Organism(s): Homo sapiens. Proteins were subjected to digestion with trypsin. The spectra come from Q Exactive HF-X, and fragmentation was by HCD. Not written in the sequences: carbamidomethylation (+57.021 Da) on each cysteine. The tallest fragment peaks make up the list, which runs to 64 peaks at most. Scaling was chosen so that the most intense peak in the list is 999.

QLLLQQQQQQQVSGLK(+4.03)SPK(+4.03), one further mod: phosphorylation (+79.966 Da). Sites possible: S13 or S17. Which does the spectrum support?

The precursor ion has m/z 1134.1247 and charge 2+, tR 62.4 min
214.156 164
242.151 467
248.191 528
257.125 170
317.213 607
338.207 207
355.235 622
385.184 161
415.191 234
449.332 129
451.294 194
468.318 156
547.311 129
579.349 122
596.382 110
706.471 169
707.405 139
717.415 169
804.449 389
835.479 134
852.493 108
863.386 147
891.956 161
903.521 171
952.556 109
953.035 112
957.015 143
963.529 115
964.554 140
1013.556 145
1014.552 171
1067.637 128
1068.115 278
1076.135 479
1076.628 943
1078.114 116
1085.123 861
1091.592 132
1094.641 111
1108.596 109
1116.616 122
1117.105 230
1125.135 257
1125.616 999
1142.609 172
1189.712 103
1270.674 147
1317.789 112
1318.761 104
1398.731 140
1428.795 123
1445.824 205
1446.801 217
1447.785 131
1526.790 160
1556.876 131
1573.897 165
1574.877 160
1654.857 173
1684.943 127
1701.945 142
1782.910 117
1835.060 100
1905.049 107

ion(s): y3 at 415.191, y4 at 547.311 and y6 at 717.415 | fits: S17 | does not fit: S13. The site turns out to be S17: QLLLQQQQQQQVSGLK(+4.03)S(+79.97)PK(+4.03).

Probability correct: 0.99
Annotation: a2 at 214.156 | b2 at 242.151 | y2 at 248.191 | int. QQ at 257.125 | y3-H3PO4 at 317.213 | b3-NH3 at 338.207 | b3 at 355.235 | int. QQQ at 385.184 | y3 at 415.191 | y4-H3PO4 at 449.332 | b4-NH3 at 451.294 | b4 at 468.318 | y4 at 547.311 | b5-NH3 at 579.349 | b5 at 596.382 | y7-H3PO4 at 706.471 | b6-NH3 at 707.405 | y6 at 717.415 | y7 at 804.449 | b7-NH3 at 835.479 | b7 at 852.493 | y15-NH3++ at 891.956 | y8 at 903.521 | y16++ at 957.015 | b8-NH3 at 963.529 | y17-H3PO4++ at 964.554 | y17++ at 1013.556 | y9-NH3 at 1014.552 | precursor-H3PO4++ at 1085.123 | b9-NH3 at 1091.592 | b9 at 1108.596 | precursor-H2O++ at 1125.135 | precursor-NH3++ at 1125.616 | y10-NH3 at 1142.609 | y11-H3PO4 at 1189.712 | y11-NH3 at 1270.674 | y12-H3PO4 at 1317.789 | y12-NH3 at 1398.731 | y13-H3PO4 at 1445.824 | y13-NH3 at 1526.790 | y14-H3PO4 at 1573.897 | y14-NH3 at 1654.857 | y15-H3PO4 at 1701.945 | y15-NH3 at 1782.910 | b16-H2O at 1835.060